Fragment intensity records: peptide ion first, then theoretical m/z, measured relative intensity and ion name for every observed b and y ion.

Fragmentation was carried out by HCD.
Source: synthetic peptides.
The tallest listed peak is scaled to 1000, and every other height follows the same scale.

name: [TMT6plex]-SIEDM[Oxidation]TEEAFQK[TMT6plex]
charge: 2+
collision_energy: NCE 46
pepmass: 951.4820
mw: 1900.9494
mass/charge	Abundance	Annotation
317.202	1000	b1
376.276	390	y1
430.286	350	b2
504.334	220	y2
559.329	320	b3
651.403	160	y3
674.356	730	b4
722.440	110	y4
851.482	60	y5
980.525	140	y6
1081.573	20	y7

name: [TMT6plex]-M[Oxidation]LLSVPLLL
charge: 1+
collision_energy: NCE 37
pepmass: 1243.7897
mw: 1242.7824
mass/charge	Abundance	Annotation
245.186	110	y2
358.270	20	y3
377.206	660	b1
455.323	130	y4
490.290	540	b2
603.374	660	b3
690.406	1000	b4
789.474	160	b5
886.527	20	b6

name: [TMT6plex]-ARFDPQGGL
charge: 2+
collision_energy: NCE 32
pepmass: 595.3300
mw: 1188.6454
mass/charge	Abundance	Annotation
132.102	40	y1
189.123	30	y2
246.145	20	y3
301.207	20	b1
360.206	1000	b4 2+
374.203	10	y4
408.732	20	b5 2+
457.308	10	b2
471.256	320	y5
472.761	100	b6 2+
501.272	60	b7 2+
529.783	120	b8 2+
719.404	390	b4
889.453	10	y8
944.515	20	b6

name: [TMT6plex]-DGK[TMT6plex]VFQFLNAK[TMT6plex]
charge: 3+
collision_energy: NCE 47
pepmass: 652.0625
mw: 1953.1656
mass/charge	Abundance	Annotation
345.197	820	b1
376.276	1000	y1
380.242	540	b3 2+
402.219	280	b2
429.776	470	b4 2+
447.313	710	y2
503.310	530	b5 2+
561.356	790	y3
567.340	730	b6 2+
640.874	160	b7 2+
674.440	530	y4
759.477	300	b3
821.508	280	y5
858.545	90	b4
949.567	110	y6
1005.613	100	b5
1096.635	110	y7
1133.672	100	b6
1280.740	40	b7

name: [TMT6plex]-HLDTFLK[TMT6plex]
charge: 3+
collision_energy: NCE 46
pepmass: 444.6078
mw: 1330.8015
mass/charge	Abundance	Annotation
184.118	140	b1 2+
240.660	30	b2 2+
298.174	250	b3 2+
348.698	10	b4 2+
367.229	1000	b1
376.276	620	y1
480.313	130	b2
489.360	350	y2
595.340	360	b3
636.428	40	y3
696.388	30	b4

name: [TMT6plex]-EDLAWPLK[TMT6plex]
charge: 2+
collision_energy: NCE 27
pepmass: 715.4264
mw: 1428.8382
mass/charge	Abundance	Annotation
359.213	120	b1
376.276	250	y1
474.240	590	b2
489.360	40	y2
586.413	1000	y3
587.324	190	b3
658.361	480	b4
772.492	310	y4
843.529	130	y5
844.440	530	b5
941.493	20	b6
956.613	190	y6
1054.577	70	b7
1071.640	50	y7